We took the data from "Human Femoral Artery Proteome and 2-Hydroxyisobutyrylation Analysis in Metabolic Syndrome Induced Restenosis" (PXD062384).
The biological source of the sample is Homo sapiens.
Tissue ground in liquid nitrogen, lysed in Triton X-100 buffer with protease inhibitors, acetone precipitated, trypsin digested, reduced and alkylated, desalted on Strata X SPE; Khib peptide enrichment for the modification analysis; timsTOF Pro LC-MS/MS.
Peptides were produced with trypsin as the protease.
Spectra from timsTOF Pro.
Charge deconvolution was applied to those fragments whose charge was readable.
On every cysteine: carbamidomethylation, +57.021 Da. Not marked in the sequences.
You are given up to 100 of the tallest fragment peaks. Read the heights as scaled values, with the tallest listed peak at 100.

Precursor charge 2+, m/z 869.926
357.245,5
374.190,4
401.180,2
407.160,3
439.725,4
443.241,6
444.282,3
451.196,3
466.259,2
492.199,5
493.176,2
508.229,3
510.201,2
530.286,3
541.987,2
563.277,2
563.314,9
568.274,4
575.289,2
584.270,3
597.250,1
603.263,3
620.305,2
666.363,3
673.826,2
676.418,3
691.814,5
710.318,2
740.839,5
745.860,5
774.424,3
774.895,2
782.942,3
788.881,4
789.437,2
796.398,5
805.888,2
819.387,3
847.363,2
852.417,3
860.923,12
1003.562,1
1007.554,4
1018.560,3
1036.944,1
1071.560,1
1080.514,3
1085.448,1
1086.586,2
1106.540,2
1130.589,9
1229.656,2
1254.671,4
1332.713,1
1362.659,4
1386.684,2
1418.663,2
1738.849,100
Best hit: FTCTVTHTDLPSPLK + a sodium ion in place of a proton (+21.982 Da) (site open) (confidence 0.90)
Neutral mass: 1737.837 Da
Identified fragments: {"y3": 357.25, "y4": 444.28, "b4-H2O": 492.20, "b4": 510.20, "b12^2+": 691.81, "b6": 710.32, "y13^2+": 745.86, "y14^2+": 796.40, "a7": 819.39, "b7": 847.36, "precursor-H2O^2+": 860.92, "b9": 1085.45, "y10": 1130.59, "y11": 1229.66, "precursor": 1738.85}